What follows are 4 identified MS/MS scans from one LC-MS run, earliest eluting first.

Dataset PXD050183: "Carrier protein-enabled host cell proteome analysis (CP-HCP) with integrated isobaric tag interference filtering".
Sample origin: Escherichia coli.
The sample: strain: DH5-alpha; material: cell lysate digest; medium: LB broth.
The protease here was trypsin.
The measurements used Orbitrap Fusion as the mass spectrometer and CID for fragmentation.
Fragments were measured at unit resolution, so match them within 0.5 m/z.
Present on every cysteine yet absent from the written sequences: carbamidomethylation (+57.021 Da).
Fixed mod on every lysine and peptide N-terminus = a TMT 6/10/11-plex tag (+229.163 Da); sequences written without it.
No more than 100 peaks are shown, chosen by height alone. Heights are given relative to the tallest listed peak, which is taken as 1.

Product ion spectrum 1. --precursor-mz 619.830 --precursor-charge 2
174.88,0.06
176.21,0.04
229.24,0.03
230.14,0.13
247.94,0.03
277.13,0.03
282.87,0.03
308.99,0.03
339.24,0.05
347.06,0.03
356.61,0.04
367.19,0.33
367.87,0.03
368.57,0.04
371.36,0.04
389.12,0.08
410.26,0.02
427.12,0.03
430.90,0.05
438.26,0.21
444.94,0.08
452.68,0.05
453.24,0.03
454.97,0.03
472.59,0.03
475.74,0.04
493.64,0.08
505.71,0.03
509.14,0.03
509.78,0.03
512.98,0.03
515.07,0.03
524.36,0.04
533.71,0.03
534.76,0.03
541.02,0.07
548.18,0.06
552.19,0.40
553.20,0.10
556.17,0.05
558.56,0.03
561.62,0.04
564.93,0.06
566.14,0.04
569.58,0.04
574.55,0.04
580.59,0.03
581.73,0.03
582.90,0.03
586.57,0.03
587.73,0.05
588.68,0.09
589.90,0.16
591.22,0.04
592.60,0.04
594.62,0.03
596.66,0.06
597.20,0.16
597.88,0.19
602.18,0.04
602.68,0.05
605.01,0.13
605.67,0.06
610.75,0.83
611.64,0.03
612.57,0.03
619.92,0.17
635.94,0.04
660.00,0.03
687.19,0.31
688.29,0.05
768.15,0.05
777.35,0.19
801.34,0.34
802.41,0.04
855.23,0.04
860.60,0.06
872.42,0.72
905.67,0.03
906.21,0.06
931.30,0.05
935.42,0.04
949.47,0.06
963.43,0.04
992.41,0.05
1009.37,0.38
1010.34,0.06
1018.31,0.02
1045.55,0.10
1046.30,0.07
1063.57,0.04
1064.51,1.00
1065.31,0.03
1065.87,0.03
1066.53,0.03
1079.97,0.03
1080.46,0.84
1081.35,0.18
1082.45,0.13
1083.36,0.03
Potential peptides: {"HANPQTADR": "almost certain"}
Explained intensity: 47% | From protein: Exodeoxyribonuclease III (xthA, P09030)
Marked peaks: y6 = 687.19; y7 = 801.34; y8 = 872.42; b1 = 367.19; b2 = 438.26; b3 = 552.19; b5 = 777.35; b5^2 = 389.12; b7 = 949.47; b8 = 1064.51; a1 = 339.24; a2 = 410.26; a3 = 524.36; precursor-18^2 = 610.75; b3 M+1 = 553.20; y6 M+1 = 688.29; y7 M+1 = 802.41; b8 M+1 = 1065.31

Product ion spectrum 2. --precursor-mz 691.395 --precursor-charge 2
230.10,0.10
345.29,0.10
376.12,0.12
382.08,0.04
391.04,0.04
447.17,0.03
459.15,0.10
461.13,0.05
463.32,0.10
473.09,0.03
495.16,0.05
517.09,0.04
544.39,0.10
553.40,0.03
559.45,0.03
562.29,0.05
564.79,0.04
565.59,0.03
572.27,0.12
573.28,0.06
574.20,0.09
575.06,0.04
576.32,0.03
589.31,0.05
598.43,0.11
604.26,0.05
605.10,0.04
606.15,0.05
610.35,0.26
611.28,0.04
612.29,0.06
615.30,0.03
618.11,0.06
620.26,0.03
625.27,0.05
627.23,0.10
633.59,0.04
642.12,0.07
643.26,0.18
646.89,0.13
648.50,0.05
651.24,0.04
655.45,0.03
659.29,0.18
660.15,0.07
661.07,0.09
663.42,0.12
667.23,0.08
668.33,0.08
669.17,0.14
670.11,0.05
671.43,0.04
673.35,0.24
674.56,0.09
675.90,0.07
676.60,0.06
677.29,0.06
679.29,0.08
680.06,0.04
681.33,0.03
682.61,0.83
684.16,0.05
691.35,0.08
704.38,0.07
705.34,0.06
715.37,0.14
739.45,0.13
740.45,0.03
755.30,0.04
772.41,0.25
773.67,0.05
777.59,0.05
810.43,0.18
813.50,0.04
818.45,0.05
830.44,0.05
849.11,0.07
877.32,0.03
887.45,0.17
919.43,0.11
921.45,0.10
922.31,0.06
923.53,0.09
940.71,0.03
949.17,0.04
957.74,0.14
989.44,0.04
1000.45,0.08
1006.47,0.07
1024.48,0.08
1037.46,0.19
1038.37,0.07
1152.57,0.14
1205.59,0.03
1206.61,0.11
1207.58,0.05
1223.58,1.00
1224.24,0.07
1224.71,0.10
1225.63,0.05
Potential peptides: {"DNLAEFSK": "almost certain"}
Explained intensity: 34% | From protein: D-galactose/methyl-galactoside binding periplasmic protein MglB (mglB, P0AEE5)
Marked peaks: y1 = 376.12; y2 = 463.32; y3 = 610.35; y4 = 739.45; y5 = 810.43; y6 = 923.53; y7 = 1037.46; b1 = 345.29; b2 = 459.15; b3 = 572.27; b4 = 643.26; b5 = 772.41; b6 = 919.43; b7 = 1006.47; b4-18 = 625.27; b5-17 = 755.30; b7-17 = 989.44; a3 = 544.39; a4 = 615.30; precursor-18^2 = 682.61; y3 M+1 = 611.28; y4 M+1 = 740.45; y7 M+1 = 1038.37

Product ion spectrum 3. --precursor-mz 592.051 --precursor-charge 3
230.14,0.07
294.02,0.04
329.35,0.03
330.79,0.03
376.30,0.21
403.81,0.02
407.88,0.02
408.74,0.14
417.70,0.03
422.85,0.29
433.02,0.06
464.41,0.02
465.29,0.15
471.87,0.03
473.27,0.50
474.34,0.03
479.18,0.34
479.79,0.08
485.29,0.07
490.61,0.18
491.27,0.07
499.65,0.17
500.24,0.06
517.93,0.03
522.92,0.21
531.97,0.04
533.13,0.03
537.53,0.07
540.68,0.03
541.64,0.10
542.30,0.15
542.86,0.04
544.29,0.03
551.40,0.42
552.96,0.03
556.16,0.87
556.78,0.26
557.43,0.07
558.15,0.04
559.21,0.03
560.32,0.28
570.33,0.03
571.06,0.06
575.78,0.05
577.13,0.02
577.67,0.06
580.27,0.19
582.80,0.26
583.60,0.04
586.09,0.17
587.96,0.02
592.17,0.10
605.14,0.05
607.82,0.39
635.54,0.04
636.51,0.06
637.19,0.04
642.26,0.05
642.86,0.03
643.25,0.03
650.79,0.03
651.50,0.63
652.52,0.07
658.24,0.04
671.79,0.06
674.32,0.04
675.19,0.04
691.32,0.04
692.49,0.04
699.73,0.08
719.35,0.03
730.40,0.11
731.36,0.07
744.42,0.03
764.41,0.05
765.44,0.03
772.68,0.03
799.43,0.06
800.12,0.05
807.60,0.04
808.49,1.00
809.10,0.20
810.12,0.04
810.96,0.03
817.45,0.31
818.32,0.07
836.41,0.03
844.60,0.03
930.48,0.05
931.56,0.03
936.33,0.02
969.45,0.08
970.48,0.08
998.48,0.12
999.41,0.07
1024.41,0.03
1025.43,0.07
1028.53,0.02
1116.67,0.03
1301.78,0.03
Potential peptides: {"KAWLSGLSPK": "almost certain"}
Explained intensity: 38% | From protein: tRNA-dihydrouridine(20/20a) synthase (dusA, Q8X5V6)
Marked peaks: y1 = 376.30; y2 = 473.27; y3 = 560.32; y5 = 730.40; y6 = 817.45; y7 = 930.48; y8 = 1116.67; b3 = 844.60; b3^2 = 422.85; b4^2 = 479.18; b5^2 = 522.92; b6^2 = 551.40; b7^2 = 607.82; b8 = 1301.78; b8^2 = 651.50; b9^2 = 699.73; y3-18 or b6-18^2 = 542.30; y2 M+1 = 474.34; y6 M+1 = 818.32; y7 M+1 = 931.56

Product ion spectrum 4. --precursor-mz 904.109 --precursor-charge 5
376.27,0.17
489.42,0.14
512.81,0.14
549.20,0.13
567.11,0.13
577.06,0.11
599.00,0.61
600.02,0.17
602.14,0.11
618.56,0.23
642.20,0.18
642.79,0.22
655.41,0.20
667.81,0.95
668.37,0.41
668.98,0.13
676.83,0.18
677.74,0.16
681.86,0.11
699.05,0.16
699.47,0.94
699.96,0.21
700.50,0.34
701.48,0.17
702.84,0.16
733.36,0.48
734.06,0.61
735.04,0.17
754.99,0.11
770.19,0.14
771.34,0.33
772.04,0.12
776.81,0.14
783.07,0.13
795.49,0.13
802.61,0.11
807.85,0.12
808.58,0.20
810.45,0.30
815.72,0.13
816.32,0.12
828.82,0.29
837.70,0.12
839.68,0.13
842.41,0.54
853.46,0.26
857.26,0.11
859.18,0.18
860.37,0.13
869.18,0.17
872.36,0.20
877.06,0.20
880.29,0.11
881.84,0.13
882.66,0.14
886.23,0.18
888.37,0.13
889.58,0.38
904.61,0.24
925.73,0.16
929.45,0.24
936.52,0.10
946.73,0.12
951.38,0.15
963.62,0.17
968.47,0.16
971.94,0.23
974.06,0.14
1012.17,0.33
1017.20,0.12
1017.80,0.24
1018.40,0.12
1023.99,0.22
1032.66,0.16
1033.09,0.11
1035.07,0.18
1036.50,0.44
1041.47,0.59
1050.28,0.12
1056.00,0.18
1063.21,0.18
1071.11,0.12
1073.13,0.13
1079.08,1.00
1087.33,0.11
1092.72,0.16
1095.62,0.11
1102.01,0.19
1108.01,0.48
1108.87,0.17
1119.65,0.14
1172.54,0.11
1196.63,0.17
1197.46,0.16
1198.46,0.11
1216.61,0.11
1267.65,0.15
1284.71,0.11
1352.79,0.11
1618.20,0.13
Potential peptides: {"EVPEAIVGAGTVLNPQQLAEVTEAGAQFAISPGLTEPLLK": "highly likely"}
Explained intensity: 14% | From protein: KHG/KDPG aldolase (eda, P0A957)
Marked peaks: y1 = 376.27; y2 = 489.42; y4 = 699.47; y6 = 929.45; y9 = 1196.63; y9^2 = 599.00; b9 = 1095.62; b12 = 1352.79; b13^2 = 733.36